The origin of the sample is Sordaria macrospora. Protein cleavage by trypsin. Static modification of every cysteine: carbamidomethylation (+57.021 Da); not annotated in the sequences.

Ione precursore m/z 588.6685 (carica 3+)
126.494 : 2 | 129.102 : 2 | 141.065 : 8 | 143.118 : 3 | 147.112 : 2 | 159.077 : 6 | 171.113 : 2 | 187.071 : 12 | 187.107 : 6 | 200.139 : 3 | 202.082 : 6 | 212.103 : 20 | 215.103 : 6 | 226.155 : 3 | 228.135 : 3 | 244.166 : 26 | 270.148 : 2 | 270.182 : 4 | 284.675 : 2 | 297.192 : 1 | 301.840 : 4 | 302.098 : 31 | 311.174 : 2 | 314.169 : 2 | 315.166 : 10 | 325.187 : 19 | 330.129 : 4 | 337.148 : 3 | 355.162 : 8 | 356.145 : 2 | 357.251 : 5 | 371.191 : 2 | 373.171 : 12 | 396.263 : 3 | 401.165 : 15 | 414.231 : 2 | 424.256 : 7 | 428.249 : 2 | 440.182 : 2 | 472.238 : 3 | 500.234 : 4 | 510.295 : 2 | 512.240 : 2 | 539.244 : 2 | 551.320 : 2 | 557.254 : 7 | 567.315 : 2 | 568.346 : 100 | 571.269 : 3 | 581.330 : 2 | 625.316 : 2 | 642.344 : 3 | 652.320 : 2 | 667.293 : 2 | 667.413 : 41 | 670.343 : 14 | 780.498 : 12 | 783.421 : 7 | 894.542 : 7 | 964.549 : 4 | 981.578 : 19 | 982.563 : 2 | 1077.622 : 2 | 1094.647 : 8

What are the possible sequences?
ADDVVGILSNIVPNLPK
Reliability: 99%

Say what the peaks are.
y1-18 (129.102); int. GI-28 (143.118); y1 (147.112); a2 (159.077); int. GI (171.113); b2 (187.071); int. DV-28 (187.107); int. NI-28 (200.139); int. SN (202.082); int. PN (212.103); int. DV (215.103); y2-18 (226.155); int. NI (228.135); y2 (244.166); int. VGI (270.182); y5^2+ (284.675); b3 (302.098); int. VPN (311.174); int. DVV (314.169); int. LSN (315.166); int. PNL (325.187); int. DDV (330.129); y3 (357.251); int. DVVG (371.191); a4 (373.171); b4 (401.165); int. SNIV (414.231); int. NIVP (424.256); int. ILSN (428.249); a5 (472.238); b5 (500.234); b6-18 (539.244); y5-17 (551.320); b6 (557.254); y5 (568.346); a7 (642.344); b7-18 (652.320); y6 (667.413); b7 (670.343); y7 (780.498); b8 (783.421); y8 (894.542); y9-17 (964.549); y9 (981.578); y10-17 (1077.622); y10 (1094.647)

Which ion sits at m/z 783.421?
The ion b8 accounts for m/z 783.421: the first 8 residues (ADDVVGIL), charge 1+.

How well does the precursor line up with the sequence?
Error in ppm: +0.4 (calculated m/z 588.6682).

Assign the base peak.
Peak m/z 568.346 -> y5: the last 5 residues (PNLPK), charge 1+.

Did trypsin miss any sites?
No site was missed.